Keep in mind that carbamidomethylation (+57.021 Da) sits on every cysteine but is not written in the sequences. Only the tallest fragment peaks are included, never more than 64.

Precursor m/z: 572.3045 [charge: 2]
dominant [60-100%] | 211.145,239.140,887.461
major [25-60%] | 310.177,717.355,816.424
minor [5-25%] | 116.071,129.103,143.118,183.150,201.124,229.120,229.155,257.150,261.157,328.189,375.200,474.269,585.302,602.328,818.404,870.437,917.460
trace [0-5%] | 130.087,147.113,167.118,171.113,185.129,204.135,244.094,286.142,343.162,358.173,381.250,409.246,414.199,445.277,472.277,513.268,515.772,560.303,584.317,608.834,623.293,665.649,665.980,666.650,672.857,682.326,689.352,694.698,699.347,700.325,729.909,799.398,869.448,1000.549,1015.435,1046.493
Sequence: [Acetyl]-TLAVDQVNGGK (prob. 99%)
Modifications: acetylation on the N-terminus
Monoisotopic mass: 1142.5932 Da
Precursor error: +1.1 ppm
Intensity explained: 74%
Cleavages seen: 10 of 10
Source protein: Coiled-coil domain-containing protein 92 (CCDC92, Q53HC0)
Protein positions: 309-319
Order taken from the database: none
Peak annotations: y9 at 887.461, b2-H2O at 239.140, y7 at 717.355, y8 at 816.424, b3-H2O at 310.177, a2 at 229.155, y4 at 375.200, y6 at 602.328, y5 at 474.269, y1-H2O at 129.103, b2 at 257.150, a1 at 116.071, internal AV-CO at 143.118, y6-NH3 at 585.302, y3 at 261.157, y9-NH3 at 870.437, b3 at 328.189, internal DQ at 244.094, internal AV at 171.113, y7-NH3 at 700.325, y1 at 147.113, y4-NH3 at 358.173, internal VDQ at 343.162, y8-NH3 at 799.398, y1-NH3 at 130.087, internal AVD at 286.142, y2 at 204.135, y9-H2O at 869.448, internal AVDQ at 414.199, y10 at 1000.549, y7-H2O at 699.347, internal LA at 185.129, b4-H2O at 409.246

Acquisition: The sample originates from Homo sapiens. enzyme=trypsin. Fragmentation technique: HCD.